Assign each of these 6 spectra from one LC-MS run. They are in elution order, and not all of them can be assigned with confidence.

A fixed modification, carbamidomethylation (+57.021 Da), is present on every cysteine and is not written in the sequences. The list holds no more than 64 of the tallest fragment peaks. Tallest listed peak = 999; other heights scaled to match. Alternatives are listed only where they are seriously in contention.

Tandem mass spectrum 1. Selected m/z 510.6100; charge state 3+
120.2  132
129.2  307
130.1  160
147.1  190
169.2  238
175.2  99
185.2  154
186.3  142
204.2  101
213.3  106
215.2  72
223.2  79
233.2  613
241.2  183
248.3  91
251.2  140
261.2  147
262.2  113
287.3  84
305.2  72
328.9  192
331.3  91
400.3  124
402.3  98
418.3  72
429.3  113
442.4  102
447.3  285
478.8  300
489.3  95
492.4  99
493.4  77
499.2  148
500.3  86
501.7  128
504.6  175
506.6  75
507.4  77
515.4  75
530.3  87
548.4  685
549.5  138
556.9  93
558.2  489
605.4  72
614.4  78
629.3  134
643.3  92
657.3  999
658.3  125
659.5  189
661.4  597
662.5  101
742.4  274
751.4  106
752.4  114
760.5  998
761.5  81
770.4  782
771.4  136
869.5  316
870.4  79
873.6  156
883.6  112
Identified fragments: 657.3 b5; 760.5 y7; 770.4 b6; 548.4 y5; 661.4 y6; 558.2 b4; 869.5 b7; 129.2 y1-H2O; 447.3 y4; 147.1 y1; 873.6 y8; 549.5 y5 M+1; 771.4 b6 M+1; 629.3 a5; 658.3 b5 M+1; 752.4 b6-H2O; 429.3 b3 or y4-H2O; 262.2 y2; 662.5 y6 M+1; 331.3 y6++; 761.5 y7 M+1; 870.4 b7 M+1
Call: [Acetyl]-RDDEVIVLTGKDK [75%] or another sequence or form [25%]

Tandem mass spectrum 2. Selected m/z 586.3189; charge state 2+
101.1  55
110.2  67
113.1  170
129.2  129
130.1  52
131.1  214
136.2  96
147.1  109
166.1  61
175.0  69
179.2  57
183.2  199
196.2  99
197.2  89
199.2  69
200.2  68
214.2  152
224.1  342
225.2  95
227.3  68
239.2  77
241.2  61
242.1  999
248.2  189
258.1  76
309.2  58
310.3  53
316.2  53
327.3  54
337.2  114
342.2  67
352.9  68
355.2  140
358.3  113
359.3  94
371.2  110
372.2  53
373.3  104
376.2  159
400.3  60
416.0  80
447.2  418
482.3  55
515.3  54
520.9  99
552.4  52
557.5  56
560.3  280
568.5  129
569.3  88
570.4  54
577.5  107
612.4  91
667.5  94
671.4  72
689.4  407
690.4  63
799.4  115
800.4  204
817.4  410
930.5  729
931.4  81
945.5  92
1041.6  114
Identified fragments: 242.1 b2; 930.5 y8; 447.2 y4; 817.4 y7; 689.4 y6; 224.1 b2-H2O; 560.3 y5; 800.4 y7-NH3; 248.2 y2; 376.2 y3; 214.2 a2; 355.2 b3; 129.2 y1-H2O; 799.4 y7-H2O; 1041.6 y9-NH3; 337.2 b3-H2O; 358.3 y3-H2O; 147.1 y1; 577.5 precursor-H2O++; 612.4 b5; 931.4 y8 M+1; 671.4 y6-H2O; 690.4 y6 M+1; 327.3 a3
Call: [Acetyl]-AQLQEIAQTK [80%] or another sequence or form [20%]

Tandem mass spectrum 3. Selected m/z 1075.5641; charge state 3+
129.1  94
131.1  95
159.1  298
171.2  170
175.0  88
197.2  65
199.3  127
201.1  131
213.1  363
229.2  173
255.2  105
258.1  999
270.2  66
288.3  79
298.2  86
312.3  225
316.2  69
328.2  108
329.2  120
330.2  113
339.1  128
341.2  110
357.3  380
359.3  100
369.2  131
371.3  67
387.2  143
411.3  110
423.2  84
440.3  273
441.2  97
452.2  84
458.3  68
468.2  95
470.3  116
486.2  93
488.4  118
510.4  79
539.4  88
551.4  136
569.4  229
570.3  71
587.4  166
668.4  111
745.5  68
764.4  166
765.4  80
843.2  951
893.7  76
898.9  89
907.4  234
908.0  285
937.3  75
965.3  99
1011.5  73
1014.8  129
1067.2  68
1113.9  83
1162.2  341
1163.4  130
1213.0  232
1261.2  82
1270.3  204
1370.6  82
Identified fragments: 258.1 b3; 843.2 y15++; 357.3 b4; 1162.2 y21++; 159.1 b2; 440.3 y4; 907.4 y16++; 1213.0 y22++; 1270.3 y23++; 764.4 y7; 587.4 b6; 1014.8 y18++; 329.2 a4; 255.2 y2-NH3; 965.3 y17++; 441.2 y4 M+1; 468.2 b5-H2O; 131.1 a2; 486.2 b5; 175.0 y1; 539.4 y5; 423.2 y4-NH3; 1113.9 y20++; 1370.6 y25++; 1261.2 y23-H2O++; 765.4 y7 M+1; 458.3 a5; 270.2 y5++
Call: SAVVETVDTPVVVDEPRPVENVEQPVPAPR [99%]
Elemental formula: C141H230N38O48

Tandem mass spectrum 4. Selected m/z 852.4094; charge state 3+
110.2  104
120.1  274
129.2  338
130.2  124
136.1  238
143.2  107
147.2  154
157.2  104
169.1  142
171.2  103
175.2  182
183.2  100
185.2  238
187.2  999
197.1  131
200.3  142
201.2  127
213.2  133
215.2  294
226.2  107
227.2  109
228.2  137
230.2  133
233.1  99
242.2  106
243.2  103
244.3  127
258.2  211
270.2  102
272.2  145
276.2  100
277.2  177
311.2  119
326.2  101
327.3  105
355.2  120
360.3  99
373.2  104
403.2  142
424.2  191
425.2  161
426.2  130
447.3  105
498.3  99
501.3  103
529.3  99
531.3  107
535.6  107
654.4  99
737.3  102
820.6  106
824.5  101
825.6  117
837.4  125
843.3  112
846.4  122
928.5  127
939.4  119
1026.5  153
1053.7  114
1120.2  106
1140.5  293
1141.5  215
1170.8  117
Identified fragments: 187.2 a2; 215.2 b2; 1140.5 y9; 120.1 imm. F; 136.1 imm. Y; 1141.5 y9 M+1; 175.2 y1; 403.2 y3; 197.1 b2-H2O; 928.5 y7; 846.4 precursor-H2O+++; 355.2 b4-H2O; 939.4 y15++; 825.6 y13++; 1170.8 y20++; 531.3 y4; 1120.2 y19++; 373.2 b4; 157.2 y1-H2O
Call: TLTGMSSINFSFKPDAYYQPMR selected as M+1 [85%] or TLTGMSSIN[Deamidated]FSFKPDAYYQPMR [5%]
Elemental formula: C115H172N28O34S2

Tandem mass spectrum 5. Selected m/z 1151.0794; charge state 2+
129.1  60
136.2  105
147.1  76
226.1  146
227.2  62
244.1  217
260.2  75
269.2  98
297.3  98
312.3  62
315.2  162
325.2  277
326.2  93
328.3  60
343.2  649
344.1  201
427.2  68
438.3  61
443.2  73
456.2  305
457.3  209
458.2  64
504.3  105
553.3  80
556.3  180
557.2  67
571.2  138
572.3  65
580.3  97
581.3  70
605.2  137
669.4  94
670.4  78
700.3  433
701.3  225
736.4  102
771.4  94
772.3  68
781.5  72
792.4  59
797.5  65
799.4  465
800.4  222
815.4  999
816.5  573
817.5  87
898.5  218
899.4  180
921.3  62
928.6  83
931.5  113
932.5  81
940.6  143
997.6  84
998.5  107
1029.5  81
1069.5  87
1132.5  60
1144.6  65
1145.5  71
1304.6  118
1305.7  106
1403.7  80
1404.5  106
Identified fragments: 815.4 y7; 343.2 b3; 816.5 y7 M+1; 799.4 b7; 700.3 b6; 456.2 b4; 325.2 b3-H2O; 701.3 b6 M+1; 800.4 b7 M+1; 898.5 b8; 244.1 b2; 315.2 a3; 226.1 b2-H2O; 571.2 b5; 605.2 y5; 1304.6 y11; 1305.7 y11 M+1; 504.3 y4; 771.4 a7; 997.6 b9; 928.6 y8; 1029.5 y9; 553.3 b5-H2O; 1403.7 y12; 147.1 y1; 260.2 y2; 781.5 b7-H2O; 1144.6 y10; 797.5 y7-H2O; 572.3 b5 M+1; 438.3 b4-H2O
Call: [Acetyl]-NSVIDEVVVCDTIPLTDEIK [90%]
Elemental formula: C99H165N23O37S

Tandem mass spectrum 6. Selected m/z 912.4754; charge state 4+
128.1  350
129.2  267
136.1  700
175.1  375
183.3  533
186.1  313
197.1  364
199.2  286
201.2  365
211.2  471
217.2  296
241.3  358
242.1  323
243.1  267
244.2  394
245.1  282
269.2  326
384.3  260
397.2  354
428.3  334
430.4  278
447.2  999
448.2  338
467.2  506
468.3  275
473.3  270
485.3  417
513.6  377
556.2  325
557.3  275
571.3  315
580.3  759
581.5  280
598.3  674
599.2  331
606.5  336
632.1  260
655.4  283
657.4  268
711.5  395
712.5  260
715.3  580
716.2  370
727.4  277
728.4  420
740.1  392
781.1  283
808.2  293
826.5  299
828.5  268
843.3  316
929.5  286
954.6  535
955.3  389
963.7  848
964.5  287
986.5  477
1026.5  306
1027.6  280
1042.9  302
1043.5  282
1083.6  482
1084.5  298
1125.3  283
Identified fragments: 963.7 y18++; 580.3 b5-H2O; 598.3 b5; 715.3 y6; 954.6 b9; 467.2 b4-H2O; 1083.6 y10; 485.3 b4; 711.5 b6; 175.1 y1; 241.3 a2; 128.1 a1; 599.2 b5 M+1; 269.2 b2; 1026.5 y9; 826.5 b7; 1084.5 y10 M+1; 929.5 y8; 581.5 b5-H2O M+1; 473.3 y4; 828.5 y7; 384.3 b3
Call: [Acetyl]-IIDTLIDAGANALELGVPFSDPLADGPTIQNANLR [90%]
Elemental formula: C161H260N42O54

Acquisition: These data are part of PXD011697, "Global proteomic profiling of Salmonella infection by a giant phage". Sample organism: Salmonella phage SPN3US. The study asks whether mass spectrometry can characterise the proteome of the giant Salmonella phage SPN3US during liquid infection of Salmonella Typhimurium. Cultures were infected with phage or mock-infected with buffer and sampled at several time points after infection. Whole-cell proteins were separated by SDS-PAGE and each lane was cut into slices for LC-MS/MS. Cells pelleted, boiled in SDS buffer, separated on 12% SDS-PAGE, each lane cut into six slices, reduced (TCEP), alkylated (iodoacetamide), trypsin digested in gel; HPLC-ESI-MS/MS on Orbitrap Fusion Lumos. The digestion used trypsin. Spectra from Orbitrap Fusion Lumos. Fragments were measured at unit resolution, so match them within 0.5 m/z.